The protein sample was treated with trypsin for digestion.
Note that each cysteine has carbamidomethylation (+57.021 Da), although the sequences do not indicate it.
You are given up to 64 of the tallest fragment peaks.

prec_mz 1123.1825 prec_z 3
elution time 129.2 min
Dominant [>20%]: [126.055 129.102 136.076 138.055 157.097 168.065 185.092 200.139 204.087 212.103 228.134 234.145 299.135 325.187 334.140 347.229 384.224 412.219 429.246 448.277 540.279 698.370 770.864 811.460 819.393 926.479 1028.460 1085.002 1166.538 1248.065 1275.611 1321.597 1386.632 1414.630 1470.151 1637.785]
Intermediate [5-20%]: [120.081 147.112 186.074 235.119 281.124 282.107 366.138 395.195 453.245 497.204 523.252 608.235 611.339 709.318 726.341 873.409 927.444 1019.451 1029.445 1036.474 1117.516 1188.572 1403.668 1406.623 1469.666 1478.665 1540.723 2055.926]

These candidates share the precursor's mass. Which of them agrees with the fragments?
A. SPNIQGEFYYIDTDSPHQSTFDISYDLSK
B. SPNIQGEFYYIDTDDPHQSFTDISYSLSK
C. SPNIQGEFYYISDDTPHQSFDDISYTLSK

C

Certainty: almost certain, 99%
Peak assignments:
- 384.224: a4
- 299.135: b3
- 412.219: b4
- 185.092: b2
- 234.145: y2
- 136.076: imm Y
- 1414.630: y24(2+)
- 698.370: y6
- 212.103: int PN
- 1275.611: y11
- 1637.785: y14
- 157.097: a2
- 448.277: y4
- 540.279: b5
- 200.139: int NI-28
- 819.393: y14(2+)
- 1028.460: y18(2+)
- 1470.151: y25-17(2+)
- 347.229: y3
- 1166.538: y20(2+)
- 811.460: y7
- 129.102: y1-18
- 770.864: y13(2+)
- 1085.002: y19(2+)
- 1386.632: y12-17
- 334.140: int GEF
- 325.187: int PNI
- 1321.597: y22(2+)
- 1248.065: y21(2+)
- 228.134: int NI
- 926.479: y8
- 611.339: y5
- 147.112: y1
- 523.252: b5-17
- 120.081: imm F
- 282.107: b3-17
- 281.124: b3-18
- 235.119: int PH
- 726.341: b7
- 1403.668: y12
- 1540.723: y13
- 1188.572: y10
- 873.409: b8
- 2055.926: y18
- 1469.666: y25-18(2+)
- 709.318: b7-17
- 1019.451: b9-17
- 453.245: int PNIQ
- 1036.474: b9
- 395.195: b4-17
- 497.204: int GEFY
- 1478.665: y25(2+)